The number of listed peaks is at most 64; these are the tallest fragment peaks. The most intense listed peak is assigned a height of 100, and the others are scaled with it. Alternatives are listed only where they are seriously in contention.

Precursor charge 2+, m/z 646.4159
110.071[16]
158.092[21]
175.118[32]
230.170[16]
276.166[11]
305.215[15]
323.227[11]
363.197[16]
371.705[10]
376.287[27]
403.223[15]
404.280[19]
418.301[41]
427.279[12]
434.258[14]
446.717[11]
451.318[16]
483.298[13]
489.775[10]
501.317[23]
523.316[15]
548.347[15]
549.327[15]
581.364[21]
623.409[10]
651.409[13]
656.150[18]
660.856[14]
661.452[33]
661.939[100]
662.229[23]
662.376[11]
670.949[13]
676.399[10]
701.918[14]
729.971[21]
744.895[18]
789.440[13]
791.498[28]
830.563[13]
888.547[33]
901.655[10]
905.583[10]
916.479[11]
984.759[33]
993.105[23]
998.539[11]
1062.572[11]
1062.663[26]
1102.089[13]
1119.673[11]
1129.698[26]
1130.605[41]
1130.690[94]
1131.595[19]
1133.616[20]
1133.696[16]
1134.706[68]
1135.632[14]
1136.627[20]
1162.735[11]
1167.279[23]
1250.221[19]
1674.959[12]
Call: [TMTpro]-VILSLVSTR (0.90)
Modifications: a TMTpro tag on the N-terminus
Chemical formula: C52[13C]7H107N13[15N]2O16
Calculated mass: 1290.8196 Da
Error: -1.8 ppm
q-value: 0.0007
Taxon: Homo sapiens
Observed mass: 1290.817 Da
Stretches of unproven order: S4-L5
Labelled peaks:
110.071[16] unassigned
158.092[21] y1-NH3
175.118[32] y1
230.170[16] unassigned
276.166[11] y2
305.215[15] whole tag
323.227[11] unassigned
363.197[16] y3
371.705[10] unassigned
376.287[27] a1
403.223[15] unassigned
404.280[19] b1
418.301[41] unassigned
427.279[12] unassigned
434.258[14] unassigned
446.717[11] unassigned
451.318[16] unassigned
483.298[13] unassigned
489.775[10] unassigned
501.317[23] unassigned
523.316[15] unassigned
548.347[15] unassigned
549.327[15] unassigned
581.364[21] unassigned
623.409[10] unassigned
651.409[13] unassigned
656.150[18] unassigned
660.856[14] unassigned
661.452[33] unassigned
661.939[100] unassigned
662.229[23] unassigned
662.376[11] y6
670.949[13] unassigned
676.399[10] unassigned
701.918[14] unassigned
729.971[21] unassigned
744.895[18] unassigned
789.440[13] unassigned
791.498[28] unassigned
830.563[13] b5
888.547[33] y8
901.655[10] unassigned
905.583[10] unassigned
916.479[11] unassigned
984.759[33] unassigned
993.105[23] unassigned
998.539[11] unassigned
1062.572[11] unassigned
1062.663[26] unassigned
1102.089[13] unassigned
1119.673[11] unassigned
1129.698[26] unassigned
1130.605[41] unassigned
1130.690[94] unassigned
1131.595[19] unassigned
1133.616[20] unassigned
1133.696[16] unassigned
1134.706[68] unassigned
1135.632[14] unassigned
1136.627[20] unassigned
1162.735[11] unassigned
1167.279[23] unassigned
1250.221[19] unassigned
1674.959[12] unassigned

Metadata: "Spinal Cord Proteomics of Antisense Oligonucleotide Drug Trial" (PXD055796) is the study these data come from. Material from Homo sapiens was analysed. Experimental condition: run type: fraction series; material: spinal cord tissue; extract: high-pH reversed-phase peptide fraction; fraction: 49. The sample was digested using trypsin. Instrument: Orbitrap Astral; fragmentation: HCD.